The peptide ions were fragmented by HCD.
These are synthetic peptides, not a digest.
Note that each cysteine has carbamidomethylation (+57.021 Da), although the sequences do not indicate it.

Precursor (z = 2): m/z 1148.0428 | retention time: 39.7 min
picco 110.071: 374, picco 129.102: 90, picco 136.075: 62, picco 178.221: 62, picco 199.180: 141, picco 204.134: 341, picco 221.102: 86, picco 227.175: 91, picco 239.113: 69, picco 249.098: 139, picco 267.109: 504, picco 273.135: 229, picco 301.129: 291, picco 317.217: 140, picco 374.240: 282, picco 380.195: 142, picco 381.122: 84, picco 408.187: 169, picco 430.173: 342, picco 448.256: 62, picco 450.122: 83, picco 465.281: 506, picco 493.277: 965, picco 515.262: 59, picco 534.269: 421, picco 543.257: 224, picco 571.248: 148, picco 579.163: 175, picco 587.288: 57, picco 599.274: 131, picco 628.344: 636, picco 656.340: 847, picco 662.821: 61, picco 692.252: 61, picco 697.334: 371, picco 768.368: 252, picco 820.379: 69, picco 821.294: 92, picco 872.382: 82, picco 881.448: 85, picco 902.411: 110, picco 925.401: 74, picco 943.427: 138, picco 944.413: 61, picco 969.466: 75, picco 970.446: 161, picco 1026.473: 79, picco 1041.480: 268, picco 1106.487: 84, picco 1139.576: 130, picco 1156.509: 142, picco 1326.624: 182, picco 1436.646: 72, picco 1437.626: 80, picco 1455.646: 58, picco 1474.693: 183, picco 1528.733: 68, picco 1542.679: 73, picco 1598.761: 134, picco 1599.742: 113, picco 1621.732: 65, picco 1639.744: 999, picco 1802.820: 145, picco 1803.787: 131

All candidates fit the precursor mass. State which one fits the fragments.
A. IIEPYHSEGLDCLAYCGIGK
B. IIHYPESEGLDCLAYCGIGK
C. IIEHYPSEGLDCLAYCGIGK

Answer C: IIEHYPSEGLDCLAYCGIGK.

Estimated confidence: 99%
Explained peaks: 110.07 [imm(H)] | 129.10 [y1-H2O] | 136.08 [imm(Y)] | 199.18 [a2] | 204.13 [y2] | 227.18 [b2] | 239.11 [internal EH-CO] | 249.10 [internal EH-H2O] | 267.11 [internal EH] | 273.14 [internal HY-CO] | 301.13 [internal HY] | 317.22 [y3] | 374.24 [y4] | 380.20 [internal IEH] | 381.12 [internal YCG] | 430.17 [internal EHY] | 465.28 [a4] | 493.28 [b4] | 534.27 [y5] | 543.26 [internal IEHY] | 628.34 [a5] | 656.34 [b5] | 697.33 [y6] | 768.37 [y7] | 820.38 [y15++] | 881.45 [y8] | 969.47 [b8] | 970.45 [y17++] | 1026.47 [b9] | 1041.48 [y9] | 1139.58 [b10] | 1156.51 [y10] | 1326.62 [y12] | 1437.63 [y13-H2O] | 1455.65 [y13] | 1542.68 [y14] | 1598.76 [b14] | 1621.73 [y15-H2O] | 1639.74 [y15] | 1802.82 [y16]